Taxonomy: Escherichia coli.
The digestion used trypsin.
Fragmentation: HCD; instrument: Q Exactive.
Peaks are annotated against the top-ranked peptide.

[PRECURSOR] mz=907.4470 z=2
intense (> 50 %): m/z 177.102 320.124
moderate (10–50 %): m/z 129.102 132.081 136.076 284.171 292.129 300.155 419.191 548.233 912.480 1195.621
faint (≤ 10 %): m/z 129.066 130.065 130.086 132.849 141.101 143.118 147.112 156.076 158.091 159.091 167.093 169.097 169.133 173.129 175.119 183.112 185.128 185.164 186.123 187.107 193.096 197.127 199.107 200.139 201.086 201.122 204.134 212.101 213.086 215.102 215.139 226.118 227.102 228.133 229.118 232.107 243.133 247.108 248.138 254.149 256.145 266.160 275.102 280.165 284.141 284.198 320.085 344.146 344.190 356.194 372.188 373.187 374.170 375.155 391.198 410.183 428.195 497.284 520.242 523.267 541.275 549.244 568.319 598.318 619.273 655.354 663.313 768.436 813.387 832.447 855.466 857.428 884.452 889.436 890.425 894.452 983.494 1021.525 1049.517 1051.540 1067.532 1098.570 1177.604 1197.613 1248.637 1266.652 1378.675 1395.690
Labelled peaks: 129.102 = y1-H2O, 130.086 = y1-NH3, 141.101 = internal-AP-CO, 147.112 = y1, 159.091 = immonium W, 169.097 = internal-AP, 173.129 = internal-SL-CO, 177.102 = a1, 183.112 = internal-SL-H2O, 187.107 = internal-DV-CO, 201.086 = internal-EA, 201.122 = internal-SL, 215.102 = internal-DV, 229.118 = internal-VE, 256.145 = internal-PW-CO, 266.160 = y2-H2O, 284.141 = internal-PW, 284.171 = y2, 292.129 = a2, 300.155 = internal-VEA, 320.124 = b2, 344.146 = internal-DVE, 372.188 = internal-SANV, 391.198 = a3, 419.191 = b3, 428.195 = internal-PWGS, 497.284 = y4, 520.242 = a4, 541.275 = y10-NH3++, 548.233 = b4, 568.319 = y5, 598.318 = y11++, 619.273 = b5, 655.354 = y6, 768.436 = y7, 855.466 = y8, 912.480 = y9, 1098.570 = y10, 1177.604 = y11-H2O, 1195.621 = y11, 1248.637 = y12-H2O, 1266.652 = y12, 1378.675 = y13-NH3, 1395.690 = y13
Peptide call: [Carbamidomethyl]-FDVEAPWGSLSANVHK, 0.75; or another sequence or form, 0.25